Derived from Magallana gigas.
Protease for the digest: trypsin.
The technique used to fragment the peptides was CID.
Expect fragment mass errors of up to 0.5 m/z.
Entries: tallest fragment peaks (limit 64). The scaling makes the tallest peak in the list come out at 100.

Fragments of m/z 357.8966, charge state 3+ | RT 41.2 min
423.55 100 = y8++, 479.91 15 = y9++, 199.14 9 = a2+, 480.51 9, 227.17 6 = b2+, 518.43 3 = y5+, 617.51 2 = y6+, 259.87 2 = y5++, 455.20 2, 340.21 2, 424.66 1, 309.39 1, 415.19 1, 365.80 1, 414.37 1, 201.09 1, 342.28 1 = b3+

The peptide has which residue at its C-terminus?
It is lysine (K).

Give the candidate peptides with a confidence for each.
LLDIVSGVKK, probability 99%

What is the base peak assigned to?
It is y8++ at m/z 423.55: the last 8 residues (DIVSGVKK), charge 2+.

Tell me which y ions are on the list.
y5, y6, y8 and y9.

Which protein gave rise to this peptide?
beta-N-acetylhexosaminidase (CGI_10001718, K1Q6V0), residues 206 to 215 (shared; other genes: 1).

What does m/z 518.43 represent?
For m/z 518.43, the assignment is y5+: the last 5 residues (SGVKK), charge 1+.